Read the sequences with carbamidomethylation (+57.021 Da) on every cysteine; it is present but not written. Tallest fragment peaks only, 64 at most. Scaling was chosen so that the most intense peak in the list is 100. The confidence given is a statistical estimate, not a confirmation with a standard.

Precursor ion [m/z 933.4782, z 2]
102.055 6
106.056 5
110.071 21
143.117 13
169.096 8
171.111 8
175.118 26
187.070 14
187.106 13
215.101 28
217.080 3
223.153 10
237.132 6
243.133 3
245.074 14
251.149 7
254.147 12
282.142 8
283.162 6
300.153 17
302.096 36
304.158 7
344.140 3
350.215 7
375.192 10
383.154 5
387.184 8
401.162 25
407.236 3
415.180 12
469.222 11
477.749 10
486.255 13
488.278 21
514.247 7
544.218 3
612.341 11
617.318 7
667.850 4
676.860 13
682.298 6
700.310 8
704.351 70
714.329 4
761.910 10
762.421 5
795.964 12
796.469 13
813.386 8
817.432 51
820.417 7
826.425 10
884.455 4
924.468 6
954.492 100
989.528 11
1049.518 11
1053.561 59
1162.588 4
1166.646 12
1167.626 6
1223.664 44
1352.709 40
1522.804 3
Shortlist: {"VDEGIEGLVHISELAER": "99%"}
Modifications: none
Formula: C80H132N22O29
Theoretical neutral mass: 1864.9531 Da
Explained intensity: 88%
Bond coverage: 15 of 16
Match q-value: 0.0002
Source protein: Small ribosomal subunit protein bS1 (rpsA, Q9S2K5)
Observed mass: 1864.942 Da
Marked peaks: 102.055 immonium E, 110.071 immonium H, 143.117 internal-GI-CO, 171.111 internal-GI, 175.118 y1, 187.070 internal-EG, 187.106 a2, 215.101 b2, 217.080 internal-SE, 223.153 internal-HI-CO, 237.132 internal-VH, 243.133 internal-IE, 245.074 internal-DE, 251.149 internal-HI, 282.142 internal-EGI-H2O, 300.153 internal-EGI, 302.096 internal-DEG, 304.158 y2, 344.140 b3, 350.215 internal-LVH, 375.192 y3, 383.154 b4-H2O, 401.162 b4, 407.236 internal-GLVH, 415.180 internal-DEGI, 477.749 y8²⁺, 486.255 a5, 488.278 y4, 514.247 b5, 612.341 y11²⁺, 617.318 y5, 667.850 y12-H2O²⁺, 676.860 y12²⁺, 682.298 b7-H2O, 700.310 b7, 704.351 y6, 761.910 y14²⁺, 813.386 b8, 817.432 y7, 826.425 y15²⁺, 924.468 p-H2O²⁺, 954.492 y8, 1049.518 b10, 1053.561 y9, 1162.588 b11, 1166.646 y10, 1223.664 y11, 1352.709 y12, 1522.804 y14

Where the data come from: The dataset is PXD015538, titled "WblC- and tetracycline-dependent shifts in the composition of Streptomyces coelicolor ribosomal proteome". Source species: Streptomyces coelicolor A3(2). Recorded for this sample: strain: A3(2); material: 70S ribosome fraction; genotype: wild type; treatment: untreated. Protein digestion was performed with trypsin. How were the spectra acquired? On Q Exactive, using HCD.